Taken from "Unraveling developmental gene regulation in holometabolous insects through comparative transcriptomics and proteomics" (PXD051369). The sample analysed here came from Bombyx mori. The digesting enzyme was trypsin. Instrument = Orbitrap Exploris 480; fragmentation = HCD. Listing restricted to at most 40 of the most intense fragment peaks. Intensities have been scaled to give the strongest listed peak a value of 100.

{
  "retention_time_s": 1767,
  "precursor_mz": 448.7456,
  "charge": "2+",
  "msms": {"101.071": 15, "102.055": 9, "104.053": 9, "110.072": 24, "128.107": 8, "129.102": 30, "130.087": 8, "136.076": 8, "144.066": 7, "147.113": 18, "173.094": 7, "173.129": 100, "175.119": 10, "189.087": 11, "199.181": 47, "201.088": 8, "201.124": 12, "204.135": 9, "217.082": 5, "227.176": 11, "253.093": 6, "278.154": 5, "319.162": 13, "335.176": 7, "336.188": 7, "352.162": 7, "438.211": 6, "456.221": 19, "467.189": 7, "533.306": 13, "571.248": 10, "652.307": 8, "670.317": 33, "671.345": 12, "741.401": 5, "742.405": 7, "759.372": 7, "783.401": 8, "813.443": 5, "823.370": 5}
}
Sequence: LIVDHN(+0.98)GK
Confidence: near certain, 99%
Other contenders: n/a
Elemental formula: C39H65N11O13
Calculated monoisotopic mass: 895.4763 Da
Intensity explained: 47%
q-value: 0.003
Source protein: T-complex protein 1 subunit eta (A0A8R2APR7)
Location: 47-54
Measured neutral mass: 895.477 Da
Residues whose order the peaks leave open: none
Annotation: 147.113 [y1 +K], 204.135 [y2 +G], 319.162 [y3 +N(+0.98)], 456.221 [y4 +H], 571.248 [y5 +D], 670.317 [y6 +V], 783.401 [y7 +I], 227.176 [b2 +LI], 129.102 [y1-H2O], 130.087 [y1-NH3], 438.211 [y4-H2O], 652.307 [y6-H2O], 199.181 [a2], 352.162 [VDH internal], 467.189 [VDHN(+0.98) internal], 110.072 [imm(H)]